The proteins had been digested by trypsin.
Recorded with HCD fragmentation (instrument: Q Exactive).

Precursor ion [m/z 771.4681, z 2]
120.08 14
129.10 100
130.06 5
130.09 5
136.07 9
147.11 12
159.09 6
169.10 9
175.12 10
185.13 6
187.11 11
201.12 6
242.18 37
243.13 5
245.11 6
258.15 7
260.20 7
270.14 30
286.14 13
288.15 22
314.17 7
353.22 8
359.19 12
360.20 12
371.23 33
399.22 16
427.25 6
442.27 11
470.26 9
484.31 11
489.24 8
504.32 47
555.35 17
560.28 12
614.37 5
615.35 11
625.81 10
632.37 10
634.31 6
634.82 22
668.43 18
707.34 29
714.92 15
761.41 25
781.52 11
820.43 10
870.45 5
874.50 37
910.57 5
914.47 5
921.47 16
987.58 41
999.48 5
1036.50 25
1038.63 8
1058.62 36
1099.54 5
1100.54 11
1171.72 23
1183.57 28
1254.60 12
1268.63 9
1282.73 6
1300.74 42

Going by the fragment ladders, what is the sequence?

Precursor at m/z 771.4681 and 2+, hence neutral mass 1540.922 Da.

y-ion ladder, read starting at the C-terminus, from H2O plus a proton (19.018):
y1 147.11: +128.09 = K
y2 260.20: +113.09 = L/I
y4 504.32: +244.12 = a gap that could be F + P, or L/I + M
y5 632.37: +128.05 = Q
y6 761.41: +129.04 = E
y7 874.50: +113.09 = L/I
y8 987.58: +113.08 = L/I
y9 1058.62: +71.04 = A
y11 1300.74: +242.12 = a gap that could be E + L/I, or K + N, or N + Q
From the end of the y ladder to the whole peptide (MH+): 241.19 = a gap that could be K + L/I

From the N-terminus, the b series, with one proton (1.007) as its origin:
b2 242.18: +241.17 = a gap that could be K + L/I
b3 371.23: +129.05 = E
b4 484.31: +113.08 = L/I
b5 555.35: +71.04 = A
b6 668.43: +113.08 = L/I
b7 781.52: +113.09 = L/I
b ion 1282.73: +501.21 = unidentified residues
Between the last b ion and the whole peptide (MH+ - H2O): 241.19 = a gap that could be K + L/I

These singly charged ions give only part of the sequence: <241.17>ELALLEQ<244.12>LK. Any L could be I.

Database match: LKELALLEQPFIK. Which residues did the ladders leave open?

- LK: calculated 241.179, observed 241.17
- PF: calculated 244.121, observed 244.12
The peptide's calculated mass is 1540.923 Da.

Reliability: 0.99
Fragment annotation: 147.11 y1 | 260.20 y2 | 504.32 y4 | 632.37 y5 | 761.41 y6 | 874.50 y7 | 987.58 y8 | 1058.62 y9 | 1300.74 y11 | 714.92 y12²⁺ | 242.18 b2 | 371.23 b3 | 484.31 b4 | 555.35 b5 | 668.43 b6 | 781.52 b7 | 1282.73 b11 | 129.10 y1-H2O | 130.09 y1-NH3 | 353.22 b3-H2O | 185.13 int LA | 243.13 int EL | 258.15 int KE | 314.17 int ELA | 427.25 int ELAL | 120.08 immonium F